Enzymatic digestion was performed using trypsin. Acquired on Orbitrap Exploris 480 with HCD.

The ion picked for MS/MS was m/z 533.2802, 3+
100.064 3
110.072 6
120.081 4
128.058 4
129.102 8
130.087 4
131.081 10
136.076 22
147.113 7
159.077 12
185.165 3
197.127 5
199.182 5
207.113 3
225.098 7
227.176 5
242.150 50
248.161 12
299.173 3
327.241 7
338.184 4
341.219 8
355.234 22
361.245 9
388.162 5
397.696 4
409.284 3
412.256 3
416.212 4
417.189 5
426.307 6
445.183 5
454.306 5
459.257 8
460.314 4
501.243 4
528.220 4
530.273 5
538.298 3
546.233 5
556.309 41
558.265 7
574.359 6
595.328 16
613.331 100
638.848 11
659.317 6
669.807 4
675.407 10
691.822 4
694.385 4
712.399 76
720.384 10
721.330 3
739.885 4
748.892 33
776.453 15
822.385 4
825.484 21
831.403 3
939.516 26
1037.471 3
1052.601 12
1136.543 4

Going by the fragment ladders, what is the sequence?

Neutral mass 1596.819 Da (precursor m/z 533.2802, 3+).

y fragments, read from the C-terminus, starting with one water and one proton (19.018):
y1 147.113: +128.095 = K
y2 248.161: +101.048 = T
y3 361.245: +113.084 = L/I
y4 460.314: +99.069 = V
y5 574.359: +114.045 = N
y6 675.407: +101.048 = T
y7 776.453: +101.046 = T
y8 939.516: +163.063 = Y
y9 1052.601: +113.085 = L/I
Step from the final y ion to the whole peptide (MH+): 545.23 = unidentified residues

Beginning at a proton (1.007), read the b ions from the N-terminus:
b2 159.077: +158.070 = a gap that could be A + S, or G + T
b ion 546.233: +387.156 = unidentified residues
b ion 659.317: +113.084 = L/I
b ion 822.385: +163.068 = Y

Combined: (158.070 Da)(387.156 Da)LYTTNVLTK. These steps give only the mass of each gap. Read L as L or I.

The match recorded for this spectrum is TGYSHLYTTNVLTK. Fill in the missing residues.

TG weighs 158.069, for the gap of 158.070.
YSH weighs 387.154, for the gap of 387.156.
Total: 1596.815 Da calculated, 1596.819 Da from the precursor.

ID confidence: 99%
Peak labels: 147.113 -> y(1), 248.161 -> y(2), 361.245 -> y(3), 460.314 -> y(4), 574.359 -> y(5), 675.407 -> y(6), 776.453 -> y(7), 939.516 -> y(8), 1052.601 -> y(9), 595.328 -> y(10)++, 638.848 -> y(11)++, 720.384 -> y(12)++, 748.892 -> y(13)++, 159.077 -> b(2), 546.233 -> b(5), 659.317 -> b(6), 822.385 -> b(7), 129.102 -> y(1)-H2O, 130.087 -> y(1)-NH3, 739.885 -> y(13)-H2O++, 528.220 -> b(5)-H2O, 131.081 -> a(2), 338.184 -> internal SHL, 388.162 -> internal YSH, 416.212 -> internal TTNV, 445.183 -> internal GYSH, 501.243 -> internal YSHL, 110.072 -> Imm-H, 136.076 -> Imm-Y
Likely co-fragmented peptide: GALLVGPPGTGK, charge 2, m/z 533.82; its peaks: 242.150 -> b(3), 355.234 -> b(4), 454.306 -> b(5), 459.257 -> y(5), 556.309 -> y(6), 613.331 -> y(7), 712.399 -> y(8), 825.484 -> y(9)